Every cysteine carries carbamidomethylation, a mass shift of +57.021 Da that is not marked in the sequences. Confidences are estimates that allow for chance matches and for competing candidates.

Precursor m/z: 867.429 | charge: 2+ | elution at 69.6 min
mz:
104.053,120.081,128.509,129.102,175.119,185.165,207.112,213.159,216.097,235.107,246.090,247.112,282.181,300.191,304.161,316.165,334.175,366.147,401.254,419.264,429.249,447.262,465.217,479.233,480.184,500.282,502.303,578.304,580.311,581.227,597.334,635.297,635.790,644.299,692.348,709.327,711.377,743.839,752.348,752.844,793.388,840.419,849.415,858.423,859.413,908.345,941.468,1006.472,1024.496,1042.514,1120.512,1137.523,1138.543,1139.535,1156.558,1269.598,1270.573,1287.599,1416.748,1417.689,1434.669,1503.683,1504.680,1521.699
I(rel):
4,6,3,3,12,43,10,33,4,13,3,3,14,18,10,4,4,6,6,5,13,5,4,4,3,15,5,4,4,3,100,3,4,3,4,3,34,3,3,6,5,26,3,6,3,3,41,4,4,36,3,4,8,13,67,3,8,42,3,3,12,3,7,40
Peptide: IVSFMNTTENPPVER
ID confidence: near certain, 99%
Modified residues: none; Intensity explained: 93%; Backbone bonds with an ion: 12 of 14; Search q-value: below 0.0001; Neutral mass: 1732.843 Da
Peaks accounted for:
  597.334 y5
  1156.558 y10
  185.165 a2
  1287.599 y11
  941.468 y8
  1521.699 y13
  1042.514 y9
  711.377 y6
  213.159 b2
  840.419 y7
  300.191 b3
  500.282 y4
  282.181 b3-H2O
  1139.535 y10-NH3
  429.249 b4-H2O
  235.107 int. SF
  175.119 y1
  1434.669 y12
  304.161 y2
  207.112 int. SF-CO
  1270.573 y11-NH3
  1138.543 y10-H2O
  1504.680 y13-NH3
  858.423 precursor-H2O 2+
  120.081 Imm-F
  752.844 y13-NH3 2+
  366.147 int. SFM
  419.264 a4
  447.262 b4
  793.388 b7
  1024.496 y9-H2O
  316.165 int. VSF-H2O
  216.097 int. NT
  104.053 Imm-M
  580.311 y5-NH3
  635.790 y11-NH3 2+
  334.175 int. VSF
  465.217 int. VSFM
  578.304 b5
  692.348 b6
  1137.523 b10
  246.090 int. MN
  752.348 y13-H2O 2+
  1269.598 y11-H2O
  1503.683 y13-H2O
  644.299 y11 2+
  709.327 y12-NH3 2+
  635.297 y11-H2O 2+

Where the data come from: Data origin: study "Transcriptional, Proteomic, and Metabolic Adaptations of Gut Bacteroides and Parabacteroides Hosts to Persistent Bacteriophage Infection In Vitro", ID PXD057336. Proteolysis was carried out with trypsin. Instrument used: Orbitrap Exploris 480. Fragmentation used: HCD.